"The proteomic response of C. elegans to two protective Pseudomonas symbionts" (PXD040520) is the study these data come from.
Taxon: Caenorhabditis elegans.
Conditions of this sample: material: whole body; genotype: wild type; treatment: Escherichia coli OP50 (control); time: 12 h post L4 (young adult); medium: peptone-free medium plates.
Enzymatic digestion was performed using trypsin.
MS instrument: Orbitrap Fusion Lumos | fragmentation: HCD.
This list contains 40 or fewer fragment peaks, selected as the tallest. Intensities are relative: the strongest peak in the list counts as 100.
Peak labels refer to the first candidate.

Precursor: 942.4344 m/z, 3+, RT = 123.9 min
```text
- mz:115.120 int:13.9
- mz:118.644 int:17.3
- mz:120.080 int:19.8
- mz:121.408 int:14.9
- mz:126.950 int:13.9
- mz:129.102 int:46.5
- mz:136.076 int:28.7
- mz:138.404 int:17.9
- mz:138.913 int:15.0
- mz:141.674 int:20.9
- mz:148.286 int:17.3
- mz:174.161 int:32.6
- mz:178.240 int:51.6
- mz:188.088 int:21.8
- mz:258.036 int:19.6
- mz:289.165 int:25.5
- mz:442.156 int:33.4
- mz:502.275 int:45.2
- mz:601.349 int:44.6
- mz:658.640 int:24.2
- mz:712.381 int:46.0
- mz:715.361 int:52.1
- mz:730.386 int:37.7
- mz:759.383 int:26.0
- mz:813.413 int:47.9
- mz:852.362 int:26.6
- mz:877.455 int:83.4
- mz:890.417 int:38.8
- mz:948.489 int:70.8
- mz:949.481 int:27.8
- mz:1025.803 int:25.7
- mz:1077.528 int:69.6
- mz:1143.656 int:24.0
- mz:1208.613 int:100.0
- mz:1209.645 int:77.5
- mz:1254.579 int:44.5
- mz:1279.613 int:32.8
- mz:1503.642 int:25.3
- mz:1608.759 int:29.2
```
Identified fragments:
| m/z | ion |
|---|---|
| 289.165 | y2 |
| 502.275 | y4 |
| 601.349 | y5 |
| 730.386 | y6 |
| 877.455 | y7 |
| 948.489 | y8 |
| 1077.528 | y9 |
| 1279.613 | y11 |
| 712.381 | b6 |
| 1254.579 | b11 |
| 442.156 | int(PNDD) |
| 120.080 | imm F |
| 136.076 | imm Y |
Putative peptide: YQAHLVTPNDDYEAMEAFEVNVNR (90%)
Calculated monoisotopic mass: 2824.2763 Da; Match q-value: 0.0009; Source protein: Vacuolar protein sorting-associated protein 13 (vps-13a, Q94010); Location: 2624-2647; Organism: Caenorhabditis elegans; Order not fixed by the main ion series: Y1-V6, T7-D11, Y12-E13, A14-M15, N21-V22, N23-R24